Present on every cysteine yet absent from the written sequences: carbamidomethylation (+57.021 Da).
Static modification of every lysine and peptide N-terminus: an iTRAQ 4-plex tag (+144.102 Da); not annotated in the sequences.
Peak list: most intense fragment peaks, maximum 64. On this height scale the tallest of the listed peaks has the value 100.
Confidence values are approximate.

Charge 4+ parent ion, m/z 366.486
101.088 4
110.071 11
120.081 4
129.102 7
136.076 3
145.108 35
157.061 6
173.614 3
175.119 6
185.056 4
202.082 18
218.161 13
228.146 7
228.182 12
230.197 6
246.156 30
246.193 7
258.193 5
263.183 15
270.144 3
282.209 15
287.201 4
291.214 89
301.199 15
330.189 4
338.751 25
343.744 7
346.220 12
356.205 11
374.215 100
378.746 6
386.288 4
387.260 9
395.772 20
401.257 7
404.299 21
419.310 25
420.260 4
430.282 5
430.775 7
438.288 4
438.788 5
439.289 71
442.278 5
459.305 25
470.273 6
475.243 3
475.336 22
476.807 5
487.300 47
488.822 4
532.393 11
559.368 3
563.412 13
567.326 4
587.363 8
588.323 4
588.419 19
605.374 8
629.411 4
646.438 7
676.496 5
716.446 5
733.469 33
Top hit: TQLVSNLKK, probability 90%
Theoretical neutral mass: 1461.9244 Da | Intensity explained: 63% | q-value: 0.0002 | Order not shown by the fragments: none
Peak annotations: 291.214 [y1+], 563.412 [y2+], 282.209 [y2++], 676.496 [y3+], 338.751 [y3++], 395.772 [y4++], 439.289 [y5++], 488.822 [y6++], 246.156 [b1+], 374.215 [b2+], 487.300 [b3+], 387.260 [y4-NH3++], 430.282 [y5-H2O++], 430.775 [y5-NH3++], 356.205 [b2-H2O+], 470.273 [b3-NH3+], 218.161 [a1+], 346.220 [a2+], 459.305 [a3+], 202.082 [internal SN], 386.288 [internal LK], 587.363 [internal SNLK], 145.108 [cleaved tag]

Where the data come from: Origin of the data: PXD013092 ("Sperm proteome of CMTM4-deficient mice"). The sample was sourced from Mus musculus. Proteolysis was carried out with trypsin. Measurements were performed with Q Exactive as the instrument.